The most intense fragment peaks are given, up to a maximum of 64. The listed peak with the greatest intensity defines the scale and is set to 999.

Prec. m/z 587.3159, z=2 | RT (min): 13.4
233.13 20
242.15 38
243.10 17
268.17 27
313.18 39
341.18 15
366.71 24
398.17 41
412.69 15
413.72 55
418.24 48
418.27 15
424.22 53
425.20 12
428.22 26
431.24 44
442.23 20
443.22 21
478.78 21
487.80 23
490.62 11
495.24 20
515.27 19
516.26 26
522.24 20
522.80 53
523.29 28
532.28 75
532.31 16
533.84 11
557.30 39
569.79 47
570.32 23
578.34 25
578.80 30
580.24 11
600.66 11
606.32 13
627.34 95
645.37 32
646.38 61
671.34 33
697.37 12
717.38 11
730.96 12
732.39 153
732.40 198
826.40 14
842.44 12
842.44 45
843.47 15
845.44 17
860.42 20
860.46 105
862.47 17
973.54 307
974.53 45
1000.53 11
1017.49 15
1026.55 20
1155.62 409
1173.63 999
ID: EALQSLNKDR
Reliability: very strong, 99%
Chemical formula: C48H84N16O18; Calculated mass: 1172.6149 Da; Error: +2.0 ppm; Bonds covered: 7 of 9; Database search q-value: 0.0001; From protein: Glutamine synthetase (glnA, Q57DC5); Species: Brucella abortus; Neutral mass: 1172.617 Da; Residues the ladder does not order: K8-R10
Peak assignments: 418.24 (y3), 424.22 (b4-H2O), 442.23 (b4), 443.22 (int. QSLN), 522.80 (y9++), 532.28 (y4), 578.80 (p-NH3++), 645.37 (y5), 732.40 (y6), 842.44 (y7-H2O), 860.46 (y7), 973.54 (y8), 1173.63 (p)

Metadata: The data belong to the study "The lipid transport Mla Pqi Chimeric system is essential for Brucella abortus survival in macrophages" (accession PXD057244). The sample comes from Brucella abortus. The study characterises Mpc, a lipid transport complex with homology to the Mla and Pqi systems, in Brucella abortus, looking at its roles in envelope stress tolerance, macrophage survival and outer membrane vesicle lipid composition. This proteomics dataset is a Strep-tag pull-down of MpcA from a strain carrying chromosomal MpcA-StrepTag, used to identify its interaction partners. The sample: material: cell lysate; extract: Strep-tag affinity pull-down of MpcA (MagStrep XT beads). Proteolysis: trypsin. MS used: timsTOF Pro.